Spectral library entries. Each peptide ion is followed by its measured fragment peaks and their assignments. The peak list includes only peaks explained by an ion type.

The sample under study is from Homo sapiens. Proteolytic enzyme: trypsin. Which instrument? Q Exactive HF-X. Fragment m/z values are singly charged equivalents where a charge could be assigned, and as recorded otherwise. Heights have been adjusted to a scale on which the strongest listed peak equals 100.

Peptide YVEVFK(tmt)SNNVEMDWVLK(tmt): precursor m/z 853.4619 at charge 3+
102.055	5	imm(E)
104.053	4	imm(M)
120.081	19	imm(F)
136.076	64	imm(Y)
159.092	31	imm(W)
201.124	12	VE-CO internal
202.083	4	SN internal
214.119	4	NV internal
229.119	14	VE internal
230.171	100	tag ion
235.145	67	a2
263.140	38	b2
274.119	4	DW-CO internal
302.114	5	DW internal
376.277	76	y1
392.183	25	b3
489.361	78	y2
505.337	5	FK(tmt) internal
588.430	33	y3
733.448	6	EVFK(tmt) internal
774.510	22	y4
889.539	11	y5
995.580	5	b6
1020.578	13	y6
1149.624	9	y7
1310.697	4	b9
2068.135	5	y13
Chance of being right: 0.99